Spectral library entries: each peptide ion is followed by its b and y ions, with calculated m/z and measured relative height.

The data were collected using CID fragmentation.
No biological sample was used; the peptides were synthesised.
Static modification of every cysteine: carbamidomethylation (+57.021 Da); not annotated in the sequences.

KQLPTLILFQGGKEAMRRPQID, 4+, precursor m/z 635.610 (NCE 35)
1296.767 : 1 <b12>;
1239.746 : 1 <b11>;
1182.724 : 1 <b10>;
1115.563 : 1 <y9>;
1085.594 : 27 <y19^2>;
1083.122 : 1 <b19^2>;
1054.666 : 2 <b9>;
1037.067 : 2 <y18^2>;
1034.596 : 1 <b18^2>;
986.543 : 4 <y17^2>;
986.520 : 4 <y8>;
956.545 : 1 <b17^2>;
930.001 : 14 <y16^2>;
915.483 : 1 <y7>;
907.598 : 12 <b8>;
878.495 : 1 <b16^2>;
873.459 : 61 <y15^2>;
816.917 : 100 <y14^2>;
804.446 : 54 <y21^3>;
794.513 : 24 <b7>;
784.442 : 1 <y6>;
777.456 : 13 <b14^2>;
765.104 : 1 <b20^3>;
761.760 : 39 <y20^3>;
743.383 : 48 <y13^2>;
722.417 : 1 <b19^3>;
712.935 : 2 <b13^2>;
691.714 : 1 <y18^3>;
690.066 : 1 <b18^3>;
681.429 : 25 <b6>;
679.354 : 60 <y12^2>;
658.031 : 4 <y17^3>;
650.843 : 9 <y11^2>;
638.033 : 1 <b17^3>;
622.332 : 6 <y10^2>;
620.377 : 12 <b11^2>;
620.337 : 12 <y16^3>;
591.866 : 8 <b10^2>;
582.642 : 26 <y15^3>;
568.345 : 5 <b5>;
558.285 : 3 <y9^2>;
544.947 : 26 <y14^3>;
542.319 : 2 <b15^3>;
527.837 : 1 <b9^2>;
518.640 : 2 <b14^3>;
495.925 : 3 <y13^3>;
493.764 : 12 <y8^2>;
472.240 : 2 <y4>;
467.298 : 1 <b4>;
458.245 : 1 <y7^2>;
454.302 : 4 <b8^2>;
453.238 : 3 <y12^3>;
434.231 : 1 <y11^3>;
397.760 : 3 <b7^2>;
375.187 : 1 <y3>;
372.526 : 1 <y9^3>;
370.245 : 5 <b3>;
341.218 : 1 <b6^2>;
329.512 : 1 <y8^3>;
314.674 : 1 <y5^2>;
262.152 : 1 <y6^3>;
257.161 : 1 <b2>;
247.129 : 1 <y2>;
234.152 : 1 <b4^2>;
185.626 : 1 <b3^2>

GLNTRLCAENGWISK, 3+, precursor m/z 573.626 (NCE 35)
1177.567 : 1 <y10>;
1129.542 : 1 <b10>;
1064.483 : 1 <y9>;
1015.499 : 1 <b9>;
904.452 : 7 <y8>;
886.456 : 3 <b8>;
833.415 : 5 <y7>;
815.419 : 2 <b7>;
786.883 : 17 <b14^2>;
774.883 : 100 <y13^2>;
743.367 : 5 <b13^2>;
717.862 : 16 <y12^2>;
704.373 : 16 <y6>;
686.825 : 4 <b12^2>;
667.338 : 6 <y11^2>;
655.389 : 6 <b6>;
593.785 : 2 <b11^2>;
590.330 : 8 <y5>;
589.287 : 9 <y10^2>;
565.275 : 16 <b10^2>;
542.305 : 10 <b5>;
533.308 : 6 <y4>;
532.745 : 6 <y9^2>;
508.253 : 14 <b9^2>;
452.730 : 5 <y8^2>;
443.732 : 9 <b8^2>;
417.211 : 3 <y7^2>;
408.213 : 7 <b7^2>;
386.203 : 3 <b4>;
352.690 : 3 <y6^2>;
347.229 : 3 <y3>;
328.198 : 1 <b6^2>;
285.156 : 2 <b3>;
271.656 : 1 <b5^2>;
267.158 : 1 <y4^2>;
234.145 : 4 <y2>;
174.118 : 1 <y3^2>;
171.113 : 3 <b2>

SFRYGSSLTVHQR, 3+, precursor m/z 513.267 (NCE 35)
1235.617 : 1 <b11>;
1147.585 : 1 <y10>;
1098.558 : 8 <b10>;
999.489 : 13 <b9>;
984.522 : 1 <y9>;
927.501 : 1 <y8>;
898.442 : 23 <b8>;
840.469 : 3 <y7>;
785.358 : 26 <b7>;
753.437 : 5 <y6>;
725.881 : 2 <y12^2>;
698.326 : 9 <b6>;
682.341 : 13 <b12^2>;
652.347 : 67 <y11^2>;
640.353 : 76 <y5>;
618.312 : 17 <b11^2>;
611.294 : 7 <b5>;
574.296 : 4 <y10^2>;
554.272 : 3 <b4>;
539.305 : 55 <y4>;
492.765 : 15 <y9^2>;
464.254 : 5 <y8^2>;
449.725 : 7 <b8^2>;
440.236 : 100 <y3>;
420.738 : 9 <y7^2>;
393.182 : 4 <b7^2>;
391.209 : 4 <b3>;
377.222 : 11 <y6^2>;
320.680 : 13 <y5^2>;
306.150 : 1 <b5^2>;
303.178 : 28 <y2>;
270.156 : 10 <y4^2>;
235.108 : 5 <b2>;
220.622 : 22 <y3^2>;
196.108 : 1 <b3^2>;
175.119 : 8 <y1>;
152.092 : 1 <y2^2>

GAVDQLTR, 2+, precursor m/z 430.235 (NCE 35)
731.405 : 25 <y6>;
685.352 : 11 <b7>;
632.336 : 85 <y5>;
584.304 : 21 <b6>;
517.309 : 22 <y4>;
471.220 : 8 <b5>;
401.725 : 2 <y7^2>;
389.251 : 18 <y3>;
366.206 : 100 <y6^2>;
343.161 : 12 <b4>;
316.672 : 1 <y5^2>;
276.167 : 34 <y2>;
259.158 : 1 <y4^2>;
228.134 : 19 <b3>;
175.119 : 11 <y1>;
129.066 : 3 <b2>

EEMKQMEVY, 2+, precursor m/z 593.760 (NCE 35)
1057.469 : 1 <y8>;
1005.438 : 64 <b8>;
928.427 : 13 <y7>;
906.370 : 52 <b7>;
797.386 : 14 <y6>;
777.327 : 9 <b6>;
669.291 : 7 <y5>;
646.286 : 3 <b5>;
541.233 : 7 <y4>;
529.238 : 1 <y8^2>;
518.228 : 3 <b4>;
503.223 : 100 <b8^2>;
464.717 : 2 <y7^2>;
453.688 : 17 <b7^2>;
410.192 : 8 <y3>;
399.197 : 1 <y6^2>;
390.133 : 4 <b3>;
389.167 : 5 <b6^2>;
323.647 : 1 <b5^2>;
281.150 : 41 <y2>;
259.092 : 5 <b2>;
182.081 : 39 <y1>

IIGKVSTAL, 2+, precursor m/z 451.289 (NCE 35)
788.488 : 5 <y8>;
770.477 : 11 <b8>;
699.440 : 2 <b7>;
675.404 : 100 <y7>;
618.382 : 1 <y6>;
598.392 : 2 <b6>;
511.360 : 1 <b5>;
490.287 : 1 <y5>;
412.292 : 1 <b4>;
394.747 : 3 <y8^2>;
391.219 : 1 <y4>;
385.742 : 6 <b8^2>;
350.224 : 1 <b7^2>;
338.205 : 1 <y7^2>;
304.187 : 1 <y3>;
284.197 : 1 <b3>;
256.184 : 1 <b5^2>;
227.175 : 27 <b2>;
203.139 : 1 <y2>;
132.102 : 2 <y1>

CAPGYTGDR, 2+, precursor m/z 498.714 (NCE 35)
836.390 : 1 <y8>;
822.309 : 1 <b8>;
765.353 : 100 <y7>;
707.282 : 1 <b7>;
668.300 : 3 <y6>;
650.260 : 1 <b6>;
611.278 : 2 <y5>;
549.213 : 3 <b5>;
448.215 : 5 <y4>;
418.698 : 1 <y8^2>;
386.149 : 1 <b4>;
383.180 : 51 <y7^2>;
347.167 : 1 <y3>;
329.128 : 2 <b3>;
306.143 : 1 <y5^2>;
290.146 : 1 <y2>;
232.075 : 30 <b2>;
224.611 : 1 <y4^2>;
175.119 : 2 <y1>

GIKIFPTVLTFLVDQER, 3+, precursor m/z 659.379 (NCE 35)
1544.909 : 1 <b14>;
1429.882 : 1 <b13>;
1417.769 : 1 <y12>;
1330.813 : 1 <b12>;
1320.716 : 1 <y11>;
1219.668 : 1 <y10>;
1217.729 : 5 <b11>;
1120.600 : 2 <y9>;
1070.661 : 7 <b10>;
1007.516 : 11 <y8>;
969.613 : 9 <b9>;
906.468 : 22 <y7>;
856.529 : 14 <b8>;
839.464 : 2 <y14^2>;
782.922 : 1 <y13^2>;
772.958 : 19 <b14^2>;
759.400 : 54 <y6>;
757.461 : 3 <b7>;
709.388 : 4 <y12^2>;
665.910 : 12 <b12^2>;
646.315 : 100 <y5>;
610.338 : 6 <y10^2>;
609.368 : 30 <b11^2>;
560.803 : 12 <y9^2>;
559.360 : 17 <b5>;
547.247 : 85 <y4>;
535.834 : 31 <b10^2>;
504.261 : 9 <y8^2>;
485.310 : 6 <b9^2>;
453.738 : 8 <y7^2>;
432.220 : 19 <y3>;
428.768 : 2 <b8^2>;
412.292 : 3 <b4>;
380.203 : 2 <y6^2>;
379.234 : 1 <b7^2>;
323.661 : 1 <y5^2>;
304.162 : 14 <y2>;
299.208 : 2 <b3>;
280.184 : 1 <b5^2>;
274.127 : 1 <y4^2>

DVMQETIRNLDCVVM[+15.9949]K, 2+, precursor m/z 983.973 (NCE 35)
1820.834 : 3 <b15>;
1673.799 : 31 <b14>;
1621.804 : 1 <y13>;
1574.730 : 23 <b13>;
1493.745 : 2 <y12>;
1475.662 : 8 <b12>;
1364.703 : 4 <y11>;
1315.631 : 100 <b11>;
1263.655 : 4 <y10>;
1200.604 : 17 <b10>;
1150.571 : 7 <y9>;
1087.520 : 5 <b9>;
994.470 : 4 <y8>;
973.477 : 12 <b8>;
926.460 : 32 <y15^2>;
910.921 : 9 <b15^2>;
880.427 : 6 <y7>;
876.926 : 16 <y14^2>;
837.403 : 9 <b14^2>;
817.376 : 4 <b7>;
811.405 : 4 <y13^2>;
787.869 : 6 <b13^2>;
767.343 : 7 <y6>;
747.376 : 3 <y12^2>;
738.334 : 18 <b12^2>;
704.292 : 7 <b6>;
682.855 : 4 <y11^2>;
658.319 : 5 <b11^2>;
652.316 : 45 <y5>;
632.331 : 7 <y10^2>;
603.244 : 7 <b5>;
600.806 : 3 <b10^2>;
544.264 : 3 <b9^2>;
492.285 : 2 <y4>;
487.242 : 3 <b8^2>;
474.202 : 2 <b4>;
393.217 : 6 <y3>;
346.143 : 1 <b3>;
294.148 : 4 <y2>

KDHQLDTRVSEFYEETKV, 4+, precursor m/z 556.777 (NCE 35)
1180.607 : 1 <b10>;
1093.575 : 1 <b9>;
1044.488 : 1 <y8>;
994.506 : 2 <b8>;
990.987 : 3 <y16^2>;
989.961 : 5 <b16^2>;
939.437 : 6 <b15^2>;
922.457 : 1 <y15^2>;
915.446 : 2 <y7>;
874.916 : 9 <b14^2>;
858.428 : 4 <y14^2>;
838.405 : 2 <b7>;
810.394 : 27 <b13^2>;
801.886 : 9 <y13^2>;
768.377 : 16 <y6>;
744.372 : 6 <y12^2>;
737.358 : 4 <b6>;
728.863 : 100 <b12^2>;
703.008 : 14 <b17^3>;
693.849 : 4 <y11^2>;
660.310 : 7 <b16^3>;
655.328 : 34 <b11^2>;
626.627 : 6 <b15^3>;
622.331 : 13 <b5>;
615.798 : 1 <y10^2>;
615.307 : 1 <y15^3>;
605.314 : 33 <y5>;
590.807 : 3 <b10^2>;
583.613 : 8 <b14^3>;
572.621 : 1 <y14^3>;
566.264 : 1 <y9^2>;
547.291 : 80 <b9^2>;
540.599 : 22 <b13^3>;
509.247 : 8 <b4>;
486.244 : 14 <b12^3>;
476.271 : 22 <y4>;
462.902 : 3 <y11^3>;
458.227 : 29 <y7^2>;
437.221 : 8 <b11^3>;
394.207 : 3 <b10^3>;
384.692 : 8 <y6^2>;
381.188 : 3 <b3>;
369.182 : 5 <b6^2>;
365.196 : 2 <b9^3>;
347.229 : 8 <y3>;
332.174 : 1 <b8^3>;
311.669 : 6 <b5^2>;
303.161 : 2 <y5^2>;
280.140 : 2 <b7^3>;
255.127 : 1 <b4^2>;
246.457 : 3 <b6^3>;
246.181 : 3 <y2>;
244.129 : 2 <b2>;
208.115 : 1 <b5^3>;
191.098 : 1 <b3^2>;
170.420 : 1 <b4^3>